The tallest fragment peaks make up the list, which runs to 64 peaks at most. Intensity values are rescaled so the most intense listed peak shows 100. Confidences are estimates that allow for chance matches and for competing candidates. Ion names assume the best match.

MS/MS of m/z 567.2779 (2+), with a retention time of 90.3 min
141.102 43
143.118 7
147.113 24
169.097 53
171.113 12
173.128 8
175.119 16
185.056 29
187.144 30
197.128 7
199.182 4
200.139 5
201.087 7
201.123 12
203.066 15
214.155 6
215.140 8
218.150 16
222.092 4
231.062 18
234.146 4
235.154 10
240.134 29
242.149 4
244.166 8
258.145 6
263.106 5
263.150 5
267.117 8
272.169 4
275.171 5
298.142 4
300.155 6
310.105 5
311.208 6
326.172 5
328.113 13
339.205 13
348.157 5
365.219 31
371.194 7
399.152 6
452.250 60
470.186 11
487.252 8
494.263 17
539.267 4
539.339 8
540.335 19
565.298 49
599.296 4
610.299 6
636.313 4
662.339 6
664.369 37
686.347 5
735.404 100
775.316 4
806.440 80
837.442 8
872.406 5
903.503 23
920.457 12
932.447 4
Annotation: 147.113 (y1); 218.150 (y2); 365.219 (y3); 494.263 (y4); 565.298 (y5); 664.369 (y6); 735.404 (y7); 806.440 (y8); 903.503 (y9); 452.250 (y9++); 231.062 (b2); 328.113 (b3); 399.152 (b4); 470.186 (b5); 200.139 (y2-H2O); 201.123 (y2-NH3); 310.105 (b3-H2O); 203.066 (a2); 141.102 (internal PA-CO); 143.118 (internal AV-CO); 169.097 (internal PA); 171.113 (internal AV); 201.087 (internal AE); 240.134 (internal PAA); 242.149 (internal AAV); 300.155 (internal VAE); 339.205 (internal PAAV); 348.157 (internal AEF); 371.194 (internal AVAE)
Top hit: DDPAAVAEFAK
Chance of being right: 99%
Alternatives: none in contention
Mods: none; Chemical formula: C50H76N12O18; Precursor mass error: +1.1 ppm; Explained intensity: 72%; From protein: Cytochrome c domain-containing protein (Bd0284, Q6MR17); Order not shown by the fragments: none

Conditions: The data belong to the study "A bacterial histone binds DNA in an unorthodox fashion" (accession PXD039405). Conditions of this sample: organism: Bdellovibrio bacteriovorus; material: cells; extract: whole cell extract; method: Q Exactive, HCD, 120 min gradient. The enzyme used for digestion was trypsin. Fragmentation was done with HCD.